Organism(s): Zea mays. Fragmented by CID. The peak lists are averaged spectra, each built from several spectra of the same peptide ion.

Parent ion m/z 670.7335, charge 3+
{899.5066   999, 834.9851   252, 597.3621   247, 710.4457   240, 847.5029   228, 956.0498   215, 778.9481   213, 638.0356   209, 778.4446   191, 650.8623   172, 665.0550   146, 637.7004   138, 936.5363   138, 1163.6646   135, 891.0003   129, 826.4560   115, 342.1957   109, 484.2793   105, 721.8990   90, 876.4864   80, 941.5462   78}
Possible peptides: {"VIEILRPDVQHLLSHLK": "confident"}
Chemical formula: C92H156N26O24
Monoisotopic mass: 2009.1786 Da
Matched intensity: 90%
Stretches of unproven order: R6-D8, V9-Q10, S14-K17
Peak annotations: y15++ at 899.5066; y14++ at 834.9851; y5 at 597.3621; y6 at 710.4457; y7 at 847.5029; y16++ at 956.0498; y13++ iso1 at 778.9481; y16+++ iso1 at 638.0356; y13++ at 778.4446; b11++ at 650.8623; y16+++ at 637.7004; b8 at 936.5363; b10 at 1163.6646; y15-NH3++ at 891.0003; b3 at 342.1957; y4 at 484.2793; y12++ at 721.8990